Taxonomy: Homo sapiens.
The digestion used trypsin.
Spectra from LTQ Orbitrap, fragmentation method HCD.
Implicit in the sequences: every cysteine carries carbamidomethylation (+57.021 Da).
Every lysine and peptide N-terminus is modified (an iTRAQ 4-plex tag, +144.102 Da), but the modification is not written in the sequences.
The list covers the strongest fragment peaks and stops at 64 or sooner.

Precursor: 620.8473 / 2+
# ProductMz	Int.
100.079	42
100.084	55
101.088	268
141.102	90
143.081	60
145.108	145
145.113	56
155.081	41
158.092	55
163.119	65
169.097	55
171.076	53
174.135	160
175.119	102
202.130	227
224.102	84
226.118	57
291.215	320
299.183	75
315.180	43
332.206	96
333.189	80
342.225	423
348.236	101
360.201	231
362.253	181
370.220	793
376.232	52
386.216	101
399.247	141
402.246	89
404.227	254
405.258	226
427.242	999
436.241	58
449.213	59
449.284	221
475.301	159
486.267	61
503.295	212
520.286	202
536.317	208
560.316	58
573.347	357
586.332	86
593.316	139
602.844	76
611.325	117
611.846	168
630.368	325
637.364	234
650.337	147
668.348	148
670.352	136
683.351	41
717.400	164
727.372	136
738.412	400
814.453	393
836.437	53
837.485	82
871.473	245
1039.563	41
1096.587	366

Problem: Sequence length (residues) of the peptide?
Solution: It has 10 residues.

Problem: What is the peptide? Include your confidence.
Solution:
* STAVTTSSAK (prob. 90%)

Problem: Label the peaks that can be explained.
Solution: 291.215 [y1]; 362.253 [y2]; 449.284 [y3]; 536.317 [y4]; 637.364 [y5]; 738.412 [y6]; 837.485 [y7]; 333.189 [b2]; 404.227 [b3]; 503.295 [b4]; 315.180 [b2-H2O]; 386.216 [b3-H2O]; 586.332 [b5-H2O]; 376.232 [a3]; 475.301 [a4]; 611.846 [parent-H2O²⁺]; 145.108 [whole tag]

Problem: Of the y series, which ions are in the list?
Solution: y1, y2, y3, y4, y5, y6 and y7.

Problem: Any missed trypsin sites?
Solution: None present.